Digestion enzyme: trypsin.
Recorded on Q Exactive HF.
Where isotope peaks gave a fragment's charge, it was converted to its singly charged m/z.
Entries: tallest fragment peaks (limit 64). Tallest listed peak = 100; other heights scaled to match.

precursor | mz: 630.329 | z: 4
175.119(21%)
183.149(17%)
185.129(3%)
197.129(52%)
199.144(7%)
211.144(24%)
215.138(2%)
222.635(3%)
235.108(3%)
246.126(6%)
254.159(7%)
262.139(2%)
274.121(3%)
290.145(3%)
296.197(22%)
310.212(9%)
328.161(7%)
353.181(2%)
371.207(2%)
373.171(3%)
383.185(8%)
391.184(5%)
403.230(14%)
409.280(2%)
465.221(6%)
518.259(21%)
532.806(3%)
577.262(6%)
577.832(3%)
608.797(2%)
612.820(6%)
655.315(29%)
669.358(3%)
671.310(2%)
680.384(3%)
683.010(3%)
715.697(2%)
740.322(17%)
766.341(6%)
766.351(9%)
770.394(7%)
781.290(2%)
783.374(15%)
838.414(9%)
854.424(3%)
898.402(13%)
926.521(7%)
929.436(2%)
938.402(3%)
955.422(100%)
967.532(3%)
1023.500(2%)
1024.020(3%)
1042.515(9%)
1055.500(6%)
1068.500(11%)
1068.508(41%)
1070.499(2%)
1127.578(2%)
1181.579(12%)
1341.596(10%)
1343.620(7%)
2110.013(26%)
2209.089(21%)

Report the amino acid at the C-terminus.
Arginine, i.e. R.

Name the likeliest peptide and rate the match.
#1 LPVVPRPGM[Oxidation]TLC[Carbamidomethyl]ILGDQHDIDR: 98%

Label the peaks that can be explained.
175.12 -> y1, 290.15 -> y2, 403.23 -> y3, 518.26 -> y4, 655.32 -> y5, 328.16 -> y5^2, 783.37 -> y6, 898.40 -> y7, 955.42 -> y8, 1068.51 -> y9, 1181.58 -> y10, 671.31 -> y11^2, 2110.01 -> y18, 1055.50 -> y18^2, 2209.09 -> y19, 211.14 -> b2, 310.21 -> b3, 409.28 -> b4, 532.81 -> b10^2, 669.36 -> b12^2, 766.35 -> y6-17, 383.19 -> y6-18^2, 938.40 -> y8-17, 183.15 -> a2, 197.13 -> int(PV), 199.14 -> int(VV), 215.14 -> int(TL), 246.13 -> int(LC[Carbamidomethyl]-28), 254.16 -> int(PR), 274.12 -> int(LC[Carbamidomethyl]), 296.20 -> int(PVV)

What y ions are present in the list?
y1, y2, y3, y4, y5, y6, y7, y8, y9, y10, y11, y18 and y19.

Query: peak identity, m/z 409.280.
That peak, m/z 409.280, is b4: the first 4 residues (LPVV), charge 1+.

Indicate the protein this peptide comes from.
Ribosomal protein (BJF96_g1783, A0A2J8DSQ3), residues 55 to 76.